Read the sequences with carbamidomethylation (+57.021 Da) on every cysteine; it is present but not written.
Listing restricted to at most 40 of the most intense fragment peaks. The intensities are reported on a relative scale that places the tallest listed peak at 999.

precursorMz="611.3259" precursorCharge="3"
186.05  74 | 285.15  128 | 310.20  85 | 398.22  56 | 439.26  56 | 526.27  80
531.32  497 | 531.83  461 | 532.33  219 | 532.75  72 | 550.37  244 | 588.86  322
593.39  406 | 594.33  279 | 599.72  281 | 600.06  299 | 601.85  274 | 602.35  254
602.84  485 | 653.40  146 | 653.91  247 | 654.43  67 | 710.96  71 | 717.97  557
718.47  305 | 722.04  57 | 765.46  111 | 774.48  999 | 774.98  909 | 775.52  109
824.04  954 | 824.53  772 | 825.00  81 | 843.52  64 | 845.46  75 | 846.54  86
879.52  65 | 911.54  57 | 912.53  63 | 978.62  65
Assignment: GQVLEEYRLQSRPEK
Match confidence: very likely
Chemical formula: C79H130N24O26
Cleavages seen: 6 of 14
Peak assignments:
774.48: y12++
824.04: y13++
717.97: y11++
588.86: y9++
600.06: b10-H2O++
653.40: y10++
285.15: b3+
765.46: y12-H2O++
186.05: b2+
843.52: b14++
398.22: b4+

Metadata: Source organism: Acidithiobacillus caldus. Sample details: material: planktonic cells. Proteolytic enzyme: trypsin. Analysis was carried out on LTQ Orbitrap Elite. Fragment masses are of low resolution, good to about 0.5 m/z.